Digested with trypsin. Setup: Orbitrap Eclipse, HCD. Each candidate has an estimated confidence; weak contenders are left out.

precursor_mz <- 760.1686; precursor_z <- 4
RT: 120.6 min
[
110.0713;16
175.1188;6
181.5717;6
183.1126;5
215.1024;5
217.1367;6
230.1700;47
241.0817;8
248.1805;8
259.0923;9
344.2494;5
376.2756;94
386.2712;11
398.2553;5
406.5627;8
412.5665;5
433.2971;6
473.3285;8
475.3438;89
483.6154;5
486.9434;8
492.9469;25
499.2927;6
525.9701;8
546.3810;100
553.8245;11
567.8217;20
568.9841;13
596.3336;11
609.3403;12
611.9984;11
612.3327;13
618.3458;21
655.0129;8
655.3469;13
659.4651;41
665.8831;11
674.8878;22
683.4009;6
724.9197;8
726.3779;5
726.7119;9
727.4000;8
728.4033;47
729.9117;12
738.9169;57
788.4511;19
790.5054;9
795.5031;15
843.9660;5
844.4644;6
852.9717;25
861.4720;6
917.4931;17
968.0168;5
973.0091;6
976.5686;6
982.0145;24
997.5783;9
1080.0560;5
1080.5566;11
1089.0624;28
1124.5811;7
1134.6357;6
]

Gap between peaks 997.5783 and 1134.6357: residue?
Gap 137.0574: histidine (H), residue mass 137.0589.

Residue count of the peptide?
22 residues.

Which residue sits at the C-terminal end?
K, that is, lysine.

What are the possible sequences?
[+229.1629]-RPIAQW[+15.9949]HTLQVEEEVDAMLAVK[+229.1629] - probable

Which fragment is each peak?
110.0713 [imm(H)]; 215.1024 [internal-VD]; 230.1700 [intact tag]; 241.0817 [internal-EE-H2O]; 259.0923 [internal-EE]; 376.2756 [y1]; 386.2712 [b1]; 398.2553 [b5^2+]; 412.5665 [b8^3+]; 475.3438 [y2]; 492.9469 [b10^3+]; 499.2927 [b6^2+]; 525.9701 [b11^3+]; 546.3810 [y3]; 567.8217 [b7^2+]; 568.9841 [b12^3+]; 609.3403 [b8-H2O^2+]; 611.9984 [b13^3+]; 612.3327 [b13^3+ 13C]; 618.3458 [b8^2+]; 655.0129 [b14^3+]; 655.3469 [b14^3+ 13C]; 659.4651 [y4]; 665.8831 [b9-H2O^2+]; 674.8878 [b9^2+]; 726.3779 [b16^3+]; 726.7119 [b16^3+ 13C]; 729.9117 [b10-H2O^2+]; 738.9169 [b10^2+]; 788.4511 [b11^2+]; 790.5054 [y5]; 795.5031 [b5]; 843.9660 [b12-H2O^2+]; 844.4644 [b12-NH3^2+]; 852.9717 [b12^2+]; 917.4931 [b13^2+]; 973.0091 [b14-H2O^2+]; 976.5686 [y7]; 982.0145 [b14^2+]; 997.5783 [b6]; 1080.0560 [b16-H2O^2+]; 1080.5566 [b16-NH3^2+]; 1089.0624 [b16^2+]; 1124.5811 [b17^2+]; 1134.6357 [b7]

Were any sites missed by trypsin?
There are none.

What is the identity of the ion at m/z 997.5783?
The ion observed at m/z 997.5783 is b6. It represents the first 6 residues (RPIAQW), charge 1+.